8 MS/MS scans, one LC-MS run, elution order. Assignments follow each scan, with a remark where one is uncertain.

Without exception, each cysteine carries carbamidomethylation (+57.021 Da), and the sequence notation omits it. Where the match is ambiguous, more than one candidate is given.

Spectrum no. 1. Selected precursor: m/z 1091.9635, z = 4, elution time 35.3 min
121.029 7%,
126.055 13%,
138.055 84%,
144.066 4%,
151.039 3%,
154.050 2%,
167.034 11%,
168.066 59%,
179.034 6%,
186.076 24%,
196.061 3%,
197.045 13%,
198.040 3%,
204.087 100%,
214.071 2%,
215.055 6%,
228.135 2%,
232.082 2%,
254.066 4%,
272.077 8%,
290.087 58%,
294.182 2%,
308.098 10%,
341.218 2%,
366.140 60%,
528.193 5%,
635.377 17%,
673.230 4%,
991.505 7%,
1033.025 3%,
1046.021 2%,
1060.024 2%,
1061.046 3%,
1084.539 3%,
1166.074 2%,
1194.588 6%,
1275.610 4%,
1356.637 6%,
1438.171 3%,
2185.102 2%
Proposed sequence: no reliable match

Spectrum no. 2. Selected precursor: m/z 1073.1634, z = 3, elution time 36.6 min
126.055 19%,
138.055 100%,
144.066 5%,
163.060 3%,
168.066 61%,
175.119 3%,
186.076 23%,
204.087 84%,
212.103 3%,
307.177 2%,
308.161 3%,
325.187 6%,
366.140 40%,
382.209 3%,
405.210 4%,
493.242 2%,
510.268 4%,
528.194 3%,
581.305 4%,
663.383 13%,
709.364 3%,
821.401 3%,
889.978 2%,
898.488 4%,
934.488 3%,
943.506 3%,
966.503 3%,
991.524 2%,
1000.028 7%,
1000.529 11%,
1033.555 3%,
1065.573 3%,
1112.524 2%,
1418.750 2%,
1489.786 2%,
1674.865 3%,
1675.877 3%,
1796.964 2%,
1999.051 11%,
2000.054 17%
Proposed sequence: NPLGQAQSAVVIN[+1419.5022]VTER isolated at M+2 (high, 90%)
What each peak is:
175.119 y1
405.210 y3
212.103 b2
325.187 b3
382.209 b4
510.268 b5
581.305 b6
709.364 b7
966.503 b10
1065.573 b11
307.177 b3-H2O
308.161 b3-NH3
493.242 b5-NH3
138.055 HexNAc fragment oxonium
144.066 HexNAc fragment oxonium
168.066 HexNAc-2H2O oxonium
186.076 HexNAc-H2O oxonium
204.087 HexNAc oxonium
366.140 HexHexNAc oxonium
528.194 Hex2HexNAc oxonium
898.488 Y0(2+)
1000.028 Y1(2+)
1999.051 Y1
1000.529 Y1(2+) isotope
2000.054 Y1 isotope

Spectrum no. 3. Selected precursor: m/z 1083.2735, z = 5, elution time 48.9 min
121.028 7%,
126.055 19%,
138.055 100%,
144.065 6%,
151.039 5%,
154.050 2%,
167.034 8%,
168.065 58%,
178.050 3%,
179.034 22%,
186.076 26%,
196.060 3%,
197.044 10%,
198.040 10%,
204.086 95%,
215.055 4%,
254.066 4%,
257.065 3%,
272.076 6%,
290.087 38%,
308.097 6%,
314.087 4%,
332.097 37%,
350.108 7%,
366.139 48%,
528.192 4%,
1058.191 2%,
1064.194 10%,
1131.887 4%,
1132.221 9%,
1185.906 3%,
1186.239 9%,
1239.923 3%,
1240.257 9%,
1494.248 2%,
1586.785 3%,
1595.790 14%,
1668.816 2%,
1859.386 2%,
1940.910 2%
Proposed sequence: none found

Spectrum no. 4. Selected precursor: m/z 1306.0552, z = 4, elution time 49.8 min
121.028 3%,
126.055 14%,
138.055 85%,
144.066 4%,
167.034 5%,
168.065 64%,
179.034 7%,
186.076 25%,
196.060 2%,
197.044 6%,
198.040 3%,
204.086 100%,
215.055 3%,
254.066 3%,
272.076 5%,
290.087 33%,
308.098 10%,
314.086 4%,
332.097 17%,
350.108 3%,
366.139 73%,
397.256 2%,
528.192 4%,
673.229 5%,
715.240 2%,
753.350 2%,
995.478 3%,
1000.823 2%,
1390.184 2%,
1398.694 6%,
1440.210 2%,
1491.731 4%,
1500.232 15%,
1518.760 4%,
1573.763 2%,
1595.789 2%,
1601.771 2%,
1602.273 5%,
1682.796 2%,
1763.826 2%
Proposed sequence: no reliable match

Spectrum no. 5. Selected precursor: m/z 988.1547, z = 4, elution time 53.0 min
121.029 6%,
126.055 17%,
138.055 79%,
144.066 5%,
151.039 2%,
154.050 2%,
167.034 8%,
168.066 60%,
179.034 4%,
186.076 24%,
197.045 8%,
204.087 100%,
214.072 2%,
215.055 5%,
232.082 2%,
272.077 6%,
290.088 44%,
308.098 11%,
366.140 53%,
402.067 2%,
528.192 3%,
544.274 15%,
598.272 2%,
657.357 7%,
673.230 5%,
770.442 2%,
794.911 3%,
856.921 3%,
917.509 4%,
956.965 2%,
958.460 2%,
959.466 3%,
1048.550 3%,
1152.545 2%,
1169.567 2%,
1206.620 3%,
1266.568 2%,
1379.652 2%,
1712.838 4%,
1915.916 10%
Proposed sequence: YTGN[+2236.7623]ASAMFILPDQGK (high, 90%)
What each peak is:
544.274 y5
657.357 y6
770.442 y7
917.509 y8
1048.550 y9
1206.620 y11
1169.567 b11
1152.545 b11-NH3
138.055 HexNAc fragment oxonium
144.066 HexNAc fragment oxonium
168.066 HexNAc-2H2O oxonium
186.076 HexNAc-H2O oxonium
204.087 HexNAc oxonium
290.088 NeuGc-H2O oxonium
308.098 NeuGc oxonium
366.140 HexHexNAc oxonium
528.192 Hex2HexNAc oxonium
856.921 Y0(2+)
958.460 Y1(2+)
1712.838 Y0
1915.916 Y1

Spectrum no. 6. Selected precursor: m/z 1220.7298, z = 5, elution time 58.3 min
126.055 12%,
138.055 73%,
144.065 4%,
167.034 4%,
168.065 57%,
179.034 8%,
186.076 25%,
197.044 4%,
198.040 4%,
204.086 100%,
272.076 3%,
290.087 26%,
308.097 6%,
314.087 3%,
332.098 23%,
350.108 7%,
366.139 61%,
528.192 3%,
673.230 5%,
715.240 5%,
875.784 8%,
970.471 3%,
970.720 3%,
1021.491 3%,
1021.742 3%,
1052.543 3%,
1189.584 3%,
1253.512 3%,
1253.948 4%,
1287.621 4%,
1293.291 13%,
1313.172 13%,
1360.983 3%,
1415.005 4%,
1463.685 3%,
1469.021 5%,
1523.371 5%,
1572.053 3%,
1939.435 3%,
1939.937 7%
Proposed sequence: unknown

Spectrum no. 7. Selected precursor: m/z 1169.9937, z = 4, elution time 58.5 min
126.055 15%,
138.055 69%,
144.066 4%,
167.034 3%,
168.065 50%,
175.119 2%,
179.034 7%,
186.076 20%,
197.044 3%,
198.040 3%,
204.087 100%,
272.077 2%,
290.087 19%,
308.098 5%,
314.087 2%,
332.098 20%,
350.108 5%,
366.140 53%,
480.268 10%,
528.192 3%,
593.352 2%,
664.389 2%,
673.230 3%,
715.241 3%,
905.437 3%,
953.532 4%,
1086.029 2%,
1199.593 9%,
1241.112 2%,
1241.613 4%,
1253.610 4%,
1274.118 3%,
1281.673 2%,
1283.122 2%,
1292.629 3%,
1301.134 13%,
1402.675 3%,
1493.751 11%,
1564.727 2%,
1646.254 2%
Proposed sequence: N[+2277.7888]ISEGFSGIPDNVDAAFALPAHR isolated at M+1 (high, 90%)
What each peak is:
175.119 y1
480.268 y4
593.352 y5
664.389 y6
953.532 y9
1281.673 y12
1493.751 y14
1086.029 y21(2+)
905.437 b9
138.055 HexNAc fragment oxonium
144.066 HexNAc fragment oxonium
168.065 HexNAc-2H2O oxonium
186.076 HexNAc-H2O oxonium
204.087 HexNAc oxonium
290.087 NeuGc-H2O oxonium
308.098 NeuGc oxonium
366.140 HexHexNAc oxonium
528.192 Hex2HexNAc oxonium
1199.593 Y0(2+)
1301.134 Y1(2+)
1402.675 Y2(2+)
1564.727 Y4(2+)

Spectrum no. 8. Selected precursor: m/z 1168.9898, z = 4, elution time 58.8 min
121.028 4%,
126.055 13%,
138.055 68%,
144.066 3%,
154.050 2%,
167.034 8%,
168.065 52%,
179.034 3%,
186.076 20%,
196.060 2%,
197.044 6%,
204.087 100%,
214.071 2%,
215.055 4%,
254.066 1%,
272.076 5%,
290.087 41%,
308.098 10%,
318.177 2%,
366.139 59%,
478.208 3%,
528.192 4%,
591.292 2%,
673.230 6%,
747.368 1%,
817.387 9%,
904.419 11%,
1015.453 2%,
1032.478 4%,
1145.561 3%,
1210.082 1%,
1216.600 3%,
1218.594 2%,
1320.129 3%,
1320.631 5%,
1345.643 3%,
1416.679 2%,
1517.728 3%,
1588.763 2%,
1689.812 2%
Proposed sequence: SLGEVN[+2236.7623]FTATAEALQSPELCGNK (high, 90%)
What each peak is:
318.177 y3
478.208 y4
591.292 y5
817.387 y7
904.419 y8
1032.478 y9
1145.561 y10
1216.600 y11
1345.643 y12
1416.679 y13
1517.728 y14
1588.763 y15
1689.812 y16
747.368 b7
1015.453 y9-NH3
138.055 HexNAc fragment oxonium
144.066 HexNAc fragment oxonium
168.065 HexNAc-2H2O oxonium
186.076 HexNAc-H2O oxonium
204.087 HexNAc oxonium
290.087 NeuGc-H2O oxonium
308.098 NeuGc oxonium
366.139 HexHexNAc oxonium
528.192 Hex2HexNAc oxonium
1218.594 Y0(2+)
1320.129 Y1(2+)
1320.631 Y1(2+) isotope

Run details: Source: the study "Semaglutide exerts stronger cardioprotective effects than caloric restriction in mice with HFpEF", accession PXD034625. The material is from Mus musculus. Sample conditions: material: blood plasma. Proteins were subjected to digestion with trypsin. For these spectra the fragmentation method was HCD.